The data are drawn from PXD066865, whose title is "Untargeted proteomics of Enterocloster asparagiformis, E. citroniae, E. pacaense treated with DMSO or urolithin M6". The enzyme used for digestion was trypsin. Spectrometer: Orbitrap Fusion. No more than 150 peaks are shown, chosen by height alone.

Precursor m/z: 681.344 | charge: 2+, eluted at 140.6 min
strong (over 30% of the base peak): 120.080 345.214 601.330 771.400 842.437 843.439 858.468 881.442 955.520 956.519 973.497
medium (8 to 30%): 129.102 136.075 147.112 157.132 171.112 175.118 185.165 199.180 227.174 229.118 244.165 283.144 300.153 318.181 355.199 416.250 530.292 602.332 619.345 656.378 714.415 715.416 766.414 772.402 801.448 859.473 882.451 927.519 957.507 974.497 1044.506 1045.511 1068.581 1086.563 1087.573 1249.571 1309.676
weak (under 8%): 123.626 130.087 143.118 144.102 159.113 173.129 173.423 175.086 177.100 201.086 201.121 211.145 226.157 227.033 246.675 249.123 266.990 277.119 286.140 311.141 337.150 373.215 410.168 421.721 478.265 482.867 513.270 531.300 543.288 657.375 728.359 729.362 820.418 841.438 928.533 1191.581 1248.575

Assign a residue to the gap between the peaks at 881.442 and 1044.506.
The two peaks differ by 163.064; this matches tyrosine (Y), residue mass 163.063.

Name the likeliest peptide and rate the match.
#1 LGFYDFFVEPK [0.99]

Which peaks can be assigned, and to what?
| m/z | ion |
|---|---|
| 147.112 | y1 +K |
| 244.165 | y2 +P |
| 373.215 | y3 +E |
| 619.345 | y5 +FV |
| 766.414 | y6 +F |
| 881.442 | y7 +D |
| 1044.506 | y8 +Y |
| 1191.581 | y9 +F |
| 1248.575 | y10 +G |
| 171.112 | b2 +LG |
| 318.181 | b3 +F |
| 129.102 | y1-18 |
| 130.087 | y1-17 |
| 226.157 | y2-18 |
| 355.199 | y3-18 |
| 601.330 | y5-18 |
| 143.118 | a2 |
| 410.168 | DFF internal |
| 120.080 | imm(F) |
| 136.075 | imm(Y) |
| 602.332 | y5-18 M+1 |
| 882.451 | y7 M+1 |
| 1045.511 | y8 M+1 |
| 1249.571 | y10 M+1 |

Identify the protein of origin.
Aldo/keto reductase (WMQ36_27820, A0ABV1DFH3, Enterocloster hominis), residues 232 to 242.

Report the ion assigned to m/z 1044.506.
At m/z 1044.506: y8, corresponding to the last 8 residues (YDFFVEPK), charge 1+.

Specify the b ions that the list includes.
b2 and b3.